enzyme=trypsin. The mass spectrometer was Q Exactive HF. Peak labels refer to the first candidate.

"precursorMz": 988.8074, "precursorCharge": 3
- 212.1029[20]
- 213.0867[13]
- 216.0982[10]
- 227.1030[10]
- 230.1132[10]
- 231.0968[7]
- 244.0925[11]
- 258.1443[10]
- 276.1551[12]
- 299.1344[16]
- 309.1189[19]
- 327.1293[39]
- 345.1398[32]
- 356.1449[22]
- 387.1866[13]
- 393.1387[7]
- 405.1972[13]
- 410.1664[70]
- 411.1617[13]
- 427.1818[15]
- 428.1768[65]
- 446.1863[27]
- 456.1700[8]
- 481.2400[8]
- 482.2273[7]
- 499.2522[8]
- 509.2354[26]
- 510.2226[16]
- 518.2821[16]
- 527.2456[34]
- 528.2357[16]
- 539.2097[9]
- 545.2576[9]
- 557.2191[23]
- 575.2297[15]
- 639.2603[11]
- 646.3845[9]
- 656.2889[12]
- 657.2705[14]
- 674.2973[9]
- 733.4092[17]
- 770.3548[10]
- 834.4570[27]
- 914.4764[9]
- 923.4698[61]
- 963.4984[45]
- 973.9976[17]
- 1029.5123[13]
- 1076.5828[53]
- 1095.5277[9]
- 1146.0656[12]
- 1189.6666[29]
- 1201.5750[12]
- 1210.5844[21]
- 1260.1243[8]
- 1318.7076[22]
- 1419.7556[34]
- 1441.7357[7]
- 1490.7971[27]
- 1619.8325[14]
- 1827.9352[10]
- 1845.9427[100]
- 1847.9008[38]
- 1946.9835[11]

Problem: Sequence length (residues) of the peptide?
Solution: 26 residues in total.

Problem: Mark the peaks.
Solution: [(276.16, "y2"), (405.20, "y3"), (518.28, "y4"), (646.38, "y5"), (733.41, "y6"), (834.46, "y7"), (963.50, "y8"), (1076.58, "y9"), (1189.67, "y10"), (1318.71, "y11"), (1419.76, "y12"), (1490.80, "y13"), (1619.83, "y14"), (1845.94, "y16"), (923.47, "y16++"), (1946.98, "y17"), (974.00, "y17++"), (1095.53, "y19++"), (1146.07, "y20++"), (1210.58, "y21++"), (1260.12, "y22++"), (345.14, "b3"), (446.19, "b4"), (545.26, "b5"), (674.30, "b6"), (258.14, "y2-H2O"), (387.19, "y3-H2O"), (1827.94, "y16-H2O"), (1029.51, "y18-NH3++"), (1201.58, "y21-H2O++"), (327.13, "b3-H2O"), (428.18, "b4-H2O"), (527.25, "b5-H2O"), (528.24, "b5-NH3"), (656.29, "b6-H2O"), (657.27, "b6-NH3"), (212.10, "QT-H2O internal"), (213.09, "ET-H2O internal"), (216.10, "SQ internal"), (227.10, "PE internal"), (230.11, "QT internal"), (231.10, "ET internal"), (244.09, "DQ internal"), (356.14, "PEE internal"), (427.18, "PEEA internal")]

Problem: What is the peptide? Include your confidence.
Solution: ESQTVETDQTPEEATEIIETSKIEEK - confident, 99%

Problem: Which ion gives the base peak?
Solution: The peak at m/z 1845.9427 is the ion y16, which here means the last 16 residues (PEEATEIIETSKIEEK), charge 1+.